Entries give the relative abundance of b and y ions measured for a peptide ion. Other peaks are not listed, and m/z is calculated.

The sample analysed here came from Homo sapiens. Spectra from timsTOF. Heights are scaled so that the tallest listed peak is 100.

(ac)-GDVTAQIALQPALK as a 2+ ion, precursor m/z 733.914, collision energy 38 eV
1) 314.135  41 b3
2) 331.234  49 y3
3) 415.182  89 b4
4) 428.287  61 y4
5) 486.219  45 b5
6) 556.345  58 y5
7) 614.278  47 b6
8) 669.429  27 y6
9) 727.362  36 b7
10) 740.466  100 y7
11) 798.399  29 b8
12) 853.551  24 y8
13) 911.483  44 b9
14) 981.609  21 y9
15) 1039.542  16 b10
16) 1052.646  80 y10
17) 1153.694  66 y11
18) 1207.632  33 b12

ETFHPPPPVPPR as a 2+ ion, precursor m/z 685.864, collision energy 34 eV
1) 369.224  38 y3
2) 515.225  83 b4
3) 565.346  22 y5
4) 612.278  50 b5
5) 662.398  17 y6
6) 709.330  21 b6
7) 759.451  57 y7
8) 856.504  100 y8
9) 993.563  14 y9
10) 1002.504  15 b9
11) 1196.610  12 b11

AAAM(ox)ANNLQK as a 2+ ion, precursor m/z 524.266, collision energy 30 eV
1) 361.154  43 b4
2) 388.255  40 y3
3) 502.298  39 y4
4) 546.234  15 b6
5) 616.341  32 y5
6) 660.277  25 b7
7) 687.378  100 y6
8) 773.361  44 b8
9) 834.414  48 y7
10) 901.420  17 b9
11) 905.451  35 y8
12) 976.488  25 y9

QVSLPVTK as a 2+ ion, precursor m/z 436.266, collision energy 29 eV
1) 248.160  37 y2
2) 315.166  35 b3
3) 347.229  41 y3
4) 428.250  28 b4
5) 444.282  100 y4
6) 525.303  22 b5
7) 644.398  15 y6
8) 743.466  19 y7

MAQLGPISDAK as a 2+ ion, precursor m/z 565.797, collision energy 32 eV
1) 218.150  21 y2
2) 331.143  39 b3
3) 333.177  25 y3
4) 420.209  53 y4
5) 501.249  14 b5
6) 533.293  26 y5
7) 630.346  40 y6
8) 687.367  100 y7
9) 711.386  22 b7
10) 800.451  69 y8
11) 913.445  13 b9
12) 928.510  67 y9
13) 984.482  31 b10
14) 999.547  22 y10

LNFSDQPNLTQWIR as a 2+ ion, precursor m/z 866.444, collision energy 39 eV
1) 228.134  86 b2
2) 288.203  30 y2
3) 375.203  27 b3
4) 462.235  27 b4
5) 474.282  52 y3
6) 577.262  55 b5
7) 602.341  59 y4
8) 703.389  100 y5
9) 705.320  76 b6
10) 802.373  27 b7
11) 816.473  35 y6
12) 930.516  50 y7
13) 1027.568  79 y8
14) 1029.500  43 b9
15) 1155.627  63 y9
16) 1270.654  20 y10
17) 1357.686  38 y11

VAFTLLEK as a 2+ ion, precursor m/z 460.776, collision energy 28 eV
1) 276.155  14 y2
2) 389.239  24 y3
3) 419.229  21 b4
4) 502.324  24 y4
5) 603.371  58 y5
6) 750.440  38 y6
7) 821.477  100 y7

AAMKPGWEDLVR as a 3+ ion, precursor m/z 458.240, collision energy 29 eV
1) 387.271  46 y3
2) 402.217  49 b4
3) 436.210  58 b8 2+
4) 486.251  100 y8 2+
5) 502.298  83 y4
6) 550.298  58 y9 2+
7) 615.819  74 y10 2+
8) 631.341  44 y5
9) 817.420  63 y6
10) 874.442  75 y7
11) 971.495  61 y8

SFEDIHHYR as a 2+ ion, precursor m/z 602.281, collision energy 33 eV
1) 235.108  55 b2
2) 364.150  43 b3
3) 475.241  78 y3
4) 479.177  84 b4
5) 592.261  22 b5
6) 612.300  81 y4
7) 725.384  35 y5
8) 729.320  43 b6
9) 840.411  100 y6
10) 866.379  33 b7
11) 969.454  38 y7
12) 1116.522  20 y8

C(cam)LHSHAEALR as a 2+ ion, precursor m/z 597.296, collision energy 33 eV
1) 274.122  30 b2
2) 359.240  21 y3
3) 411.181  57 b3
4) 488.283  58 y4
5) 498.213  65 b4
6) 559.320  100 y5
7) 635.272  25 b5
8) 696.379  78 y6
9) 706.309  34 b6
10) 783.411  54 y7
11) 835.352  15 b7
12) 906.389  22 b8
13) 920.470  33 y8
14) 1019.473  16 b9
15) 1033.554  20 y9

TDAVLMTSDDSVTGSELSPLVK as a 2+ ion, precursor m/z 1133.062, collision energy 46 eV
1) 387.187  71 b4
2) 456.318  94 y4
3) 500.271  66 b5
4) 631.312  60 b6
5) 656.434  53 y6
6) 732.360  62 b7
7) 929.530  83 y9
8) 1030.578  95 y10
9) 1129.646  100 y11
10) 1235.546  65 b12
11) 1331.705  27 y13